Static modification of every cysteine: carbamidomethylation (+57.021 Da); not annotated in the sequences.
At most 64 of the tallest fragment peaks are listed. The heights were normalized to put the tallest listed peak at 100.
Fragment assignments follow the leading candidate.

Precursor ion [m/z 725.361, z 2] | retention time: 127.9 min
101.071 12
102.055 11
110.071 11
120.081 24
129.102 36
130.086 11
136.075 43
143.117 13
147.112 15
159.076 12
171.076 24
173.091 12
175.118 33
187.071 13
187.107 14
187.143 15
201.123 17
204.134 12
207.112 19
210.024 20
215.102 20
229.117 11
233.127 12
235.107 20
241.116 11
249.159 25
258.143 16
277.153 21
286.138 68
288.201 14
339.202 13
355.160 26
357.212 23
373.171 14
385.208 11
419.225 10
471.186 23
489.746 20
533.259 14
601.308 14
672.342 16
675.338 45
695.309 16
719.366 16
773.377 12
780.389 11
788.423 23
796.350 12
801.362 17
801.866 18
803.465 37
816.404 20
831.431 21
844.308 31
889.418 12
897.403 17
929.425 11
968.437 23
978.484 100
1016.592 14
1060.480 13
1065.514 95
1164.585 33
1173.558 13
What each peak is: 175.118 y1 | 288.201 y2 | 780.389 y6 | 978.484 y8 | 489.746 y8++ | 1065.514 y9 | 533.259 y9++ | 1164.585 y10 | 215.102 b2 | 286.138 b3 | 385.208 b4 | 187.107 a2 | 258.143 a3 | 357.212 a4 | 373.171 internal-N(deam)AVS | 102.055 imm. E | 136.075 imm. Y
Shortlist:
1) VN(deam)AVSPTYAEEIR (confidence 98%)
Calculated monoisotopic mass: 1448.7147 Da
Share of listed intensity explained: 39%
Bonds covered: 7 of 12
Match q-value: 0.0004

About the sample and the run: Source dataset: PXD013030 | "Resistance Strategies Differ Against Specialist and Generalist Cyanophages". Enzyme: trypsin. MS/MS on Q Exactive, fragmentation by HCD.